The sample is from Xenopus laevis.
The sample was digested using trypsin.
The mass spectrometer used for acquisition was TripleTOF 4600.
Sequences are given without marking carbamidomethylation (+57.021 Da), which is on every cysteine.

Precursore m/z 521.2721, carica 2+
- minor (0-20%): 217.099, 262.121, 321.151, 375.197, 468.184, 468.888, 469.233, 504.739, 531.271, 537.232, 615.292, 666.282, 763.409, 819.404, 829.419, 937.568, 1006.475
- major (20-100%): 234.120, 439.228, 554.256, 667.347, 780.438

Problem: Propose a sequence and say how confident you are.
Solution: NFIIDTYR, probability 0.99

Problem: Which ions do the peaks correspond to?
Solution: 667.347 y5; 780.438 y6; 234.120 a2; 554.256 y4; 439.228 y3; 262.121 b2; 321.151 y2-NH3; 375.197 b3; 537.232 y4-NH3; 763.409 y6-NH3